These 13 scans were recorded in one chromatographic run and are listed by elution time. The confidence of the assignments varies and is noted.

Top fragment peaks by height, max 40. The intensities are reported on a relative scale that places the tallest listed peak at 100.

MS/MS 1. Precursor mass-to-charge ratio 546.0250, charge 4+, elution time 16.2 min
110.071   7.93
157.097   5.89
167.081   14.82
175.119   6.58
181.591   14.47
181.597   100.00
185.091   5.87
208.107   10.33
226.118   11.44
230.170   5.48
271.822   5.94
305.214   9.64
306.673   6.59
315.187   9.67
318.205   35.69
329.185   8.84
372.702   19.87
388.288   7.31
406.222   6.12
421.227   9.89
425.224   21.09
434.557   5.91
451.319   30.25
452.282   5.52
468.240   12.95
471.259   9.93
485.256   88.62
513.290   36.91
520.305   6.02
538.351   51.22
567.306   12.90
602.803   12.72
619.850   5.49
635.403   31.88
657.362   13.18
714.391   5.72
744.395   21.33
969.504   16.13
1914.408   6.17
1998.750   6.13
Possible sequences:
1. [TMTpro]-QSHSPQPSS[Phospho]PEPSK[TMTpro], medium
2. [TMTpro]-QSHSPQPS[Phospho]SPEPSK[TMTpro], very low
Protein: Junctophilin-1 (Jph1, Q9ET80)
Position in protein: 472-485
Assigned peaks, assuming the first: [(485.256, "b6^2"), (538.351, "y2"), (318.205, "y3^2"), (635.403, "y3"), (451.319, "y1"), (744.395, "b4"), (372.702, "b4^2"), (969.504, "b6"), (167.081, "internal-SP-H2O"), (657.362, "b3"), (226.118, "internal-PQ"), (421.227, "b5^2"), (305.214, "tag ion"), (329.185, "b3^2"), (110.071, "imm. H"), (520.305, "b2"), (157.097, "internal-SP-CO"), (185.091, "internal-SP")]

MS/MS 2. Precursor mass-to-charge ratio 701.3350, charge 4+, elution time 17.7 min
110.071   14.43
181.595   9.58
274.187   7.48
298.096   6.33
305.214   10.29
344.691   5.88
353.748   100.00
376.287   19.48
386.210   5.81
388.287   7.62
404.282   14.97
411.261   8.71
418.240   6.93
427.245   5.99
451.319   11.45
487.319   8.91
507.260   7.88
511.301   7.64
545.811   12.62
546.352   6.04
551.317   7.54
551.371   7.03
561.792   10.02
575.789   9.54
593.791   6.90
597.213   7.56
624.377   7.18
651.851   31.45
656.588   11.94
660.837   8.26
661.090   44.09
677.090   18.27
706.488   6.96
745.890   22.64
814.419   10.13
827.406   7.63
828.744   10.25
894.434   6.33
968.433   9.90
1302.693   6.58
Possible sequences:
1. [TMTpro]-VM[Oxidation]HTQC[Carbamidomethyl]HSTPDS[Phospho]AEDVRK[TMTpro], high
PTMs: a TMTpro tag on the N-terminus, oxidation on M2, carbamidomethylation on C6, phosphorylation on S12 and a TMTpro tag on K18
Formula: C100[13C]14H187N30[15N]4O41PS2
Matched intensity: 62%
Bond coverage: 7 of 17
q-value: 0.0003
Protein: Alpha-2-HS-glycoprotein (Ahsg, P29699)
Position in protein: 127-144
Assigned peaks: [(353.748, "y3^2"), (651.851, "y9-H3PO4^2"), (745.890, "y11-H3PO4^2"), (376.287, "a1"), (404.282, "b1"), (110.071, "imm. H"), (545.811, "y7-H3PO4^2"), (451.319, "y1"), (305.214, "tag ion"), (814.419, "y12-H3PO4^2"), (487.319, "b2-CH4SO"), (411.261, "y4^2"), (511.301, "y6^2"), (551.317, "b2"), (624.377, "b3-CH4SO"), (706.488, "y3"), (1302.693, "y9-H3PO4"), (298.096, "internal-C[Carbamidomethyl]H"), (894.434, "y13-H3PO4^2"), (344.691, "b3^2"), (386.210, "b4-H2O^2")]

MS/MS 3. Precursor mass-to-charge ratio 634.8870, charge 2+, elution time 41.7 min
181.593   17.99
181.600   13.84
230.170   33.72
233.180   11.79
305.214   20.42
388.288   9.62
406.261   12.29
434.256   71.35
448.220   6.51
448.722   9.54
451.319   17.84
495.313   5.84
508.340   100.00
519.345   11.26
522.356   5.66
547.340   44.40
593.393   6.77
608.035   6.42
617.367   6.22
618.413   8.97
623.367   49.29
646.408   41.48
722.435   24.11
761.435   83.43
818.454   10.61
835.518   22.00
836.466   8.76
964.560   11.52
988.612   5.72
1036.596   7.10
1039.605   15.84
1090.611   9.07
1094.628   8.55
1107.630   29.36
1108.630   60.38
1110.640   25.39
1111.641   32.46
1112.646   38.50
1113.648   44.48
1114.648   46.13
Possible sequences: not identified

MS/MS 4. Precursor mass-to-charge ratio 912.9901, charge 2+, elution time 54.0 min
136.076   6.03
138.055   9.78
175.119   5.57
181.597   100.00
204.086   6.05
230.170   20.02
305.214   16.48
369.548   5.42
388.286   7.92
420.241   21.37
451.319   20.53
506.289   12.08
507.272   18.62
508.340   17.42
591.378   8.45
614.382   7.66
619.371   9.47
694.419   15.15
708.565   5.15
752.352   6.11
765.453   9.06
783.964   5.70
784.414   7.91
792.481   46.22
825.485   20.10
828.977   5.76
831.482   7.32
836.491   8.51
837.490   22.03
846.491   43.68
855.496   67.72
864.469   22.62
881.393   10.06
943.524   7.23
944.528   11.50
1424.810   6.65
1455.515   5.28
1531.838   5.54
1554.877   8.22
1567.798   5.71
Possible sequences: unknown

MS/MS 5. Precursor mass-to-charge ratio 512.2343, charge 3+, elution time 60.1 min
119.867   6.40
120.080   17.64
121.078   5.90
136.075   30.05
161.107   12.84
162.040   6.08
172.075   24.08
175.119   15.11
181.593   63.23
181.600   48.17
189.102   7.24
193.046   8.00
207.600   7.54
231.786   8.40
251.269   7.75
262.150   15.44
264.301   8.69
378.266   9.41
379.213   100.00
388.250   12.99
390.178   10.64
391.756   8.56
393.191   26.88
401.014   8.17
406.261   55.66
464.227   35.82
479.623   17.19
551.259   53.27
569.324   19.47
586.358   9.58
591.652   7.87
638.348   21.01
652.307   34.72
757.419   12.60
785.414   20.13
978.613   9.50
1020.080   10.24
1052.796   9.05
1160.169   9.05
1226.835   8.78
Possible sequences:
1. [TMTpro]-TYS[Phospho]FTSAMSR, high
PTMs: a TMTpro tag on the N-terminus and phosphorylation on S3
Formula: C57[13C]7H101N14[15N]2O23PS
Matched intensity: 44%
Bond coverage: 8 of 9
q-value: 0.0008
Protein: Ral GTPase-activating protein subunit alpha-2 (Ralgapa2, A3KGS3)
Position in protein: 484-493
Assigned peaks: [(406.261, "b1"), (551.259, "y5"), (464.227, "y4"), (652.307, "y6"), (136.075, "imm. Y"), (393.191, "y3"), (638.348, "b3-H3PO4"), (785.414, "b4-H3PO4"), (569.324, "b2"), (120.080, "imm. F"), (262.150, "y2"), (175.119, "y1"), (378.266, "a1")]

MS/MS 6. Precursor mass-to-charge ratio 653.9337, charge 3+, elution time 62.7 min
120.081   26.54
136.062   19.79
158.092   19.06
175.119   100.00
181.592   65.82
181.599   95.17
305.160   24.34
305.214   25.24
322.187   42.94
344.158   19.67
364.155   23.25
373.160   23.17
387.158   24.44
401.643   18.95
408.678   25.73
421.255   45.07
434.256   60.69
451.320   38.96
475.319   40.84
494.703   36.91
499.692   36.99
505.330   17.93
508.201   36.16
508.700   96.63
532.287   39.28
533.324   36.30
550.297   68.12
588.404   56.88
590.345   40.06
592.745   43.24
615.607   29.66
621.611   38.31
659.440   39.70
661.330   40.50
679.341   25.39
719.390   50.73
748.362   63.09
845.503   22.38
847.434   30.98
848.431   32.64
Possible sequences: no confident match

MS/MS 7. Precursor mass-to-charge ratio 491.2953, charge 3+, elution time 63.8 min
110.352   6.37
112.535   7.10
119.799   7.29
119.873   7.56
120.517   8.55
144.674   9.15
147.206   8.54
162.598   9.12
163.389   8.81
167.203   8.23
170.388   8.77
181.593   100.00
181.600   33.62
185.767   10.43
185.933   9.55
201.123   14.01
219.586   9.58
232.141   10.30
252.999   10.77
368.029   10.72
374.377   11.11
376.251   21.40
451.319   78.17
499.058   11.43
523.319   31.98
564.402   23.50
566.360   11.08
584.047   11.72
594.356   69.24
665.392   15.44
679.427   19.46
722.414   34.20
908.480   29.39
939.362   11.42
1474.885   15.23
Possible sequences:
1. [TMTpro]-AFAAGADIK[TMTpro], high
PTMs: a TMTpro tag on the N-terminus and a TMTpro tag on K9
Formula: C55[13C]14H112N12[15N]4O18
Matched intensity: 48%
Bond coverage: 8 of 8
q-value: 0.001
Assigned peaks: [(451.319, "y1"), (594.356, "b3"), (722.414, "b5"), (523.319, "b2"), (908.480, "b7"), (564.402, "y2"), (376.251, "b1"), (679.427, "y3"), (665.392, "b4"), (566.360, "a3")]

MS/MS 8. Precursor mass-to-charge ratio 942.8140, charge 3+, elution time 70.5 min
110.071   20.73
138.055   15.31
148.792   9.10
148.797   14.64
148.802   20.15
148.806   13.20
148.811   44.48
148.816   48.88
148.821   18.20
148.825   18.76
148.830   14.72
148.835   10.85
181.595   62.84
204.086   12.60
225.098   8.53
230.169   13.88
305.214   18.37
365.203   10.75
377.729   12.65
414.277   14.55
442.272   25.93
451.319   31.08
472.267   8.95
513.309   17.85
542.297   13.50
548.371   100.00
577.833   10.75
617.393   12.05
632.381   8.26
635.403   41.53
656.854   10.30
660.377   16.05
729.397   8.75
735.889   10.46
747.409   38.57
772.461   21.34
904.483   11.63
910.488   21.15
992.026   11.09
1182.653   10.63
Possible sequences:
1. [TMTpro]-HAFSPVAS[Phospho]VESASGETLHSPK[TMTpro], medium
2. [TMTpro]-HAFS[Phospho]PVASVESASGETLHSPK[TMTpro], very low
Protein: Alpha-2-HS-glycoprotein (Ahsg, P29699)
Position in protein: 302-322
Assigned peaks, assuming the first: [(548.371, "y2"), (635.403, "y3"), (747.409, "b4"), (451.319, "y1"), (442.272, "b1"), (772.461, "y4"), (110.071, "imm. H"), (305.214, "tag ion"), (513.309, "b2"), (660.377, "b3"), (414.277, "a1"), (542.297, "b8-H3PO4^2"), (377.729, "y4-H2O^2"), (617.393, "y3-H2O"), (365.203, "b4-H2O^2"), (1182.653, "b9-H3PO4"), (656.854, "y10-H2O^2"), (472.267, "b6^2"), (729.397, "b4-H2O"), (225.098, "internal-HS"), (632.381, "a3")]

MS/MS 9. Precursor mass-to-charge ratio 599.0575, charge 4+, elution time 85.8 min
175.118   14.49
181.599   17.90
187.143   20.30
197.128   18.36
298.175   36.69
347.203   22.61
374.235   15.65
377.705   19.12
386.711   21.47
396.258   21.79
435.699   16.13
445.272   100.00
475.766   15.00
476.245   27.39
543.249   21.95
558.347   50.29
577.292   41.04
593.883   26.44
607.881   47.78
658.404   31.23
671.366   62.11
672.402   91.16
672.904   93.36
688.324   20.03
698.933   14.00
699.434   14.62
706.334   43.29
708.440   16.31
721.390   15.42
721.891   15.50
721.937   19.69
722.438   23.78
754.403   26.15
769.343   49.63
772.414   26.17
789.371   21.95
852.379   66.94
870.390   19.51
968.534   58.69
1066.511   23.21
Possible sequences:
1. [TMTpro]-LVRPLYS[Phospho]VEVM[Oxidation]ETETAR, high
PTMs: a TMTpro tag on the N-terminus, phosphorylation on S7 and oxidation on M11
Formula: C95[13C]7H171N24[15N]2O35PS
Matched intensity: 42%
Bond coverage: 6 of 16
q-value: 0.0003
Protein: Titin (Ttn, A2ASS6)
Position in protein: 13898-13914
Assigned peaks: [(672.904, "b9-H3PO4^2 iso1"), (672.402, "b9-H3PO4^2"), (558.347, "b7-H3PO4^2"), (607.881, "b8-H3PO4^2"), (706.334, "y6"), (577.292, "y5"), (476.245, "y4"), (722.438, "b10-H3PO4^2 iso1"), (347.203, "y3"), (789.371, "y7-CH4SO"), (688.324, "y6-H2O"), (721.937, "b10-H3PO4^2"), (721.891, "b9^2 iso1"), (721.390, "b9^2"), (175.118, "y1")]

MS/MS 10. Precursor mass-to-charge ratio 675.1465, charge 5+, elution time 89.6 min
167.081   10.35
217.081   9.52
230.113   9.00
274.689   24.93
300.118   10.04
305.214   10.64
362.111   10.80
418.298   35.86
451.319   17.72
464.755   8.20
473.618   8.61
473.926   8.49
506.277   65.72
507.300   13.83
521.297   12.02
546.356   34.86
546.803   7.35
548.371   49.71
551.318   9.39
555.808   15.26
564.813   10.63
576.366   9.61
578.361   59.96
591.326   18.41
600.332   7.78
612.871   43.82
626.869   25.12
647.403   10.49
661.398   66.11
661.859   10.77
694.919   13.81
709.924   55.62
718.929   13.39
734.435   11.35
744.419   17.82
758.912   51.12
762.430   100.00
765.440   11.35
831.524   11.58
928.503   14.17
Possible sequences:
1. [TMTpro]-LQESPS[Phospho]LSALSETQPPS[Phospho]PARPSVPK[TMTpro], medium
2. [TMTpro]-LQES[Phospho]PSLSALSETQPPS[Phospho]PARPSVPK[TMTpro], very low
Protein: Striated muscle-specific serine/threonine-protein kinase (Speg, Q62407)
Position in protein: 2166-2190
Assigned peaks, assuming the first: [(762.430, "b4"), (661.398, "y10-H3PO4^2"), (506.277, "y11^3"), (578.361, "y8^2"), (709.924, "y11-H3PO4^2"), (758.912, "y11^2"), (548.371, "y2"), (612.871, "y9-H3PO4^2"), (418.298, "b1"), (546.356, "b2"), (274.689, "y2^2"), (744.419, "b4-H2O"), (451.319, "y1"), (928.503, "b6-H3PO4"), (831.524, "y5"), (734.435, "a4"), (362.111, "internal-PPS[Phospho]"), (661.859, "y9^2"), (305.214, "tag ion"), (647.403, "a3"), (217.081, "internal-ES"), (230.113, "internal-TQ"), (473.926, "y10^3")]

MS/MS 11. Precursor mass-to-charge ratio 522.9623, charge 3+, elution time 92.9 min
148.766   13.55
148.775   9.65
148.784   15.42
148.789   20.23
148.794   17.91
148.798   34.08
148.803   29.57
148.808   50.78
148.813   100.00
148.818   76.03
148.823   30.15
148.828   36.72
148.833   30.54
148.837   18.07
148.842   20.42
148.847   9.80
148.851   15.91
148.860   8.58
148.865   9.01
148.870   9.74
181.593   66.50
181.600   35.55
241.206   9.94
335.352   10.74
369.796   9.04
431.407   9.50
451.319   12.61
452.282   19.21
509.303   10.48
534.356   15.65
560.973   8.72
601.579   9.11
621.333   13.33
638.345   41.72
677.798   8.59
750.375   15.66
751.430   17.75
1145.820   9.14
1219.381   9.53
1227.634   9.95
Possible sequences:
1. [TMTpro]-FGELALT[Phospho]K[TMTpro], fairly high
PTMs: a TMTpro tag on the N-terminus, phosphorylation on T7 and a TMTpro tag on K8
Formula: C57[13C]14H118N11[15N]4O21P
Matched intensity: 13%
Bond coverage: 5 of 7
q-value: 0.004
Protein: Trifunctional enzyme subunit alpha, mitochondrial (Hadha, Q8BMS1)
Position in protein: 327-334
Assigned peaks: [(638.345, "b3"), (452.282, "b1"), (751.430, "b4"), (534.356, "y2-H3PO4"), (451.319, "y1"), (509.303, "b2")]

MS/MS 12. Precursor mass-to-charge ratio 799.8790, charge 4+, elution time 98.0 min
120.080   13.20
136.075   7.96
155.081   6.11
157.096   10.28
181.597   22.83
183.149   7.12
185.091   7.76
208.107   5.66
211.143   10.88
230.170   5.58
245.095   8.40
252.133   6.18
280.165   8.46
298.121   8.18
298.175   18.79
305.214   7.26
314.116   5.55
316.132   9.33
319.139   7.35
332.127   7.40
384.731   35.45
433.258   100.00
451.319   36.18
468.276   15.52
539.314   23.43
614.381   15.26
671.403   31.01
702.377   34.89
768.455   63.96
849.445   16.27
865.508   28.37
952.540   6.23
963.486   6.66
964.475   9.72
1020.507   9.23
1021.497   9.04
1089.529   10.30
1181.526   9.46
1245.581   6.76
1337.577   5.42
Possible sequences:
1. [TMTpro]-YAYFNGC[Carbamidomethyl]SSPTAPLS[Phospho]PM[Oxidation]SPPGYK[TMTpro], low
2. [TMTpro]-YAYFNGC[Carbamidomethyl]SS[Phospho]PTAPLSPM[Oxidation]SPPGYK[TMTpro], very low
3. [TMTpro]-YAYFNGC[Carbamidomethyl]SSPT[Phospho]APLSPM[Oxidation]SPPGYK[TMTpro], very low
4. [TMTpro]-YAYFNGC[Carbamidomethyl]S[Phospho]SPTAPLSPM[Oxidation]SPPGYK[TMTpro], very low
Protein: Gap junction alpha-1 protein (Gja1, P23242)
Position in protein: 265-287
Assigned peaks, assuming the first: [(433.258, "y5^2"), (768.455, "y4"), (451.319, "y1"), (384.731, "y4^2"), (702.377, "b3"), (671.403, "y3"), (865.508, "y5"), (539.314, "b2"), (849.445, "b4"), (468.276, "b1"), (614.381, "y2"), (120.080, "imm. F"), (211.143, "internal-PL"), (157.096, "internal-SP-CO"), (1020.507, "b6"), (245.095, "internal-PM[Oxidation]"), (136.075, "imm. Y"), (185.091, "internal-SP"), (332.127, "internal-PM[Oxidation]S"), (319.139, "internal-FNG"), (305.214, "tag ion"), (183.149, "internal-PL-CO"), (963.486, "b5"), (952.540, "y6"), (252.133, "internal-PPG"), (155.081, "internal-PG"), (314.116, "internal-PM[Oxidation]S-H2O"), (1337.577, "b9-NH3")]

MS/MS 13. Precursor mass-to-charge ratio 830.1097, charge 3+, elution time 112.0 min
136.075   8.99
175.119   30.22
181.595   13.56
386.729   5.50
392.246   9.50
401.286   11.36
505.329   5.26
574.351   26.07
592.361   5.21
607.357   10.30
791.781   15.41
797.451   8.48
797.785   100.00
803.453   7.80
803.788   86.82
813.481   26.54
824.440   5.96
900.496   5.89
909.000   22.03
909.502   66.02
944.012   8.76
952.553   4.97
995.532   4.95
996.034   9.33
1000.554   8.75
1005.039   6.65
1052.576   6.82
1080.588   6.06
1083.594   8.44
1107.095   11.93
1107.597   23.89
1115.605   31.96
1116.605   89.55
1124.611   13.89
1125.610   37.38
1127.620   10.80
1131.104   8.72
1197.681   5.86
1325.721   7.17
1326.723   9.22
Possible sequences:
1. [TMTpro]-SLS[Phospho]PTYIELMRPVSELIR, fairly high
PTMs: a TMTpro tag on the N-terminus and phosphorylation on S3
Formula: C102[13C]7H184N25[15N]2O34PS
Matched intensity: 27%
Bond coverage: 7 of 17
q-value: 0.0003
Protein: Titin (Ttn, A2ASS6)
Position in protein: 34063-34080
Assigned peaks: [(175.119, "y1"), (813.481, "y7"), (574.351, "b3-H3PO4"), (909.000, "y15^2"), (401.286, "y3"), (607.357, "y10^2"), (392.246, "b1"), (996.034, "b15-H3PO4^2 iso1"), (1326.723, "y11-NH3 iso1"), (136.075, "imm. Y"), (797.451, "precursor-H3PO4^3"), (1083.594, "y9-NH3"), (1325.721, "y11-NH3"), (824.440, "precursor-NH3^3"), (900.496, "y15-NH3^2"), (505.329, "b2"), (952.553, "y8-NH3"), (995.532, "b15-H3PO4^2")]

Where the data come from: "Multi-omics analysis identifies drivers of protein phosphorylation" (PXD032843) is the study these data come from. Sampled organism(s): Mus musculus. Proteins were proteolysed with trypsin. Fragmentation: HCD.